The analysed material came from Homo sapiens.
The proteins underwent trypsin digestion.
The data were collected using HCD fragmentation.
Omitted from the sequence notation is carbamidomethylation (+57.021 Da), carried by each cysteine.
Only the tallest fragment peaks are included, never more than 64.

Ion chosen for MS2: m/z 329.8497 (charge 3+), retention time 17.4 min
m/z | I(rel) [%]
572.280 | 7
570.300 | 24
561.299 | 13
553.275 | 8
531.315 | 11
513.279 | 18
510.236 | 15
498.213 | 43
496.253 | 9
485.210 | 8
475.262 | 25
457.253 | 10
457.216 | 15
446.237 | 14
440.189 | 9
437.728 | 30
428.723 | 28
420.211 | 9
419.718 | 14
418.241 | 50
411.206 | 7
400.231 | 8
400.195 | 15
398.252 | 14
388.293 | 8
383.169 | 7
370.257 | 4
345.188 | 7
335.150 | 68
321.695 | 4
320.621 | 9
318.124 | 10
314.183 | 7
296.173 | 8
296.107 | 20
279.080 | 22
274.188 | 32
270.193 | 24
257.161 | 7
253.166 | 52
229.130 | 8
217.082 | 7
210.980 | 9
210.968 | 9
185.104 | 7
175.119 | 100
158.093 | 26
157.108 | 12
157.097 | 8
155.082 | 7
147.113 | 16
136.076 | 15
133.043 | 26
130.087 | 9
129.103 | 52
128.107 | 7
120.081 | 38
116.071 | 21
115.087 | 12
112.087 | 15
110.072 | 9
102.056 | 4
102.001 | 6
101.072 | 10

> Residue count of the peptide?
Number of residues: 9.

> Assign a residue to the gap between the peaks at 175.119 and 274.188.
Spacing 99.069 -> valine (V), residue mass 99.068.

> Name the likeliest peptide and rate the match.
LRQDGSGVR
P(correct): 99%
Close rivals: none

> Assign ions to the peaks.
imm Q at 101.07, imm R-NH3 at 112.09, int. GV-CO at 129.10, int. GV at 157.10, y1-H2O at 157.11, y1-NH3 at 158.09, y1 at 175.12, y5-H2O++ at 229.13, b2-NH3 at 253.17, y2-NH3 at 257.16, b2 at 270.19, y2 at 274.19, y3-NH3 at 314.18, a3 at 370.26, b3 at 398.25, int. RQD at 400.20, y4-H2O at 400.23, y4 at 418.24, y8-H2O++ at 428.72, y8++ at 437.73, int. RQDG at 457.22, y5-H2O at 457.25, y5 at 475.26, b4-NH3 at 496.25, b4 at 513.28, b5-NH3 at 553.28, b5 at 570.30, y6-H2O at 572.28

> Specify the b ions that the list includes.
b2, b3, b4 and b5.

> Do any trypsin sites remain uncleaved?
After R2; 1 in total.

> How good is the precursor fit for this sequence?
With a calculated m/z of 329.8492, the error comes to +1.5 ppm.

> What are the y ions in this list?
y1, y2, y4, y5 and y8.